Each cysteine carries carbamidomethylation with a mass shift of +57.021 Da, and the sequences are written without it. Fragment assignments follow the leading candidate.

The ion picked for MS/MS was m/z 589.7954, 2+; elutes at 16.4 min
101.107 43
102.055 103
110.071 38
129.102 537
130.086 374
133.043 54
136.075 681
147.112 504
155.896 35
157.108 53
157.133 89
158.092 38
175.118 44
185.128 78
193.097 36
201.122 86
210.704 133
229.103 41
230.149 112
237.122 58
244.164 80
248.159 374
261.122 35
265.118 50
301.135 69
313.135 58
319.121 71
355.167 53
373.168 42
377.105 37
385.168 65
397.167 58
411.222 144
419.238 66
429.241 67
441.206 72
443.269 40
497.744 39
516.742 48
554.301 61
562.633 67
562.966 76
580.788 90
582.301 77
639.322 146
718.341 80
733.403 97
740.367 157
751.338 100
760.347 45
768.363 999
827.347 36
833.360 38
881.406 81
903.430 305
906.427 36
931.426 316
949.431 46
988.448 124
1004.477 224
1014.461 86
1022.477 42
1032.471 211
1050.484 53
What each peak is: 101.107: immonium K, 102.055: immonium E, 129.102: y1-H2O, 130.086: y1-NH3, 136.075: immonium Y, 147.112: y1, 230.149: y2-H2O, 237.122: int YT-CO, 248.159: y2, 265.118: int YT, 411.222: y3, 419.238: b3, 516.742: b8²⁺, 580.788: precursor-H2O²⁺, 582.301: b4, 639.322: b5, 740.367: a6, 751.338: b6-NH3, 760.347: y6, 768.363: b6, 903.430: a7, 931.426: b7, 1004.477: a8, 1014.461: b8-H2O, 1022.477: y8, 1032.471: b8
Assignment: RYVYGEYTK (prob. 99%)
Modified residues: none | Chemical formula: C55H79N13O16 | Mass error: -0.4 ppm | Share of listed intensity explained: 72% | Bond coverage: 7 of 8

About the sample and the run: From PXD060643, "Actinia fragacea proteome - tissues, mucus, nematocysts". Species sampled: Actinia fragacea. Peptides were produced with trypsin as the protease. Spectra from Q Exactive HF.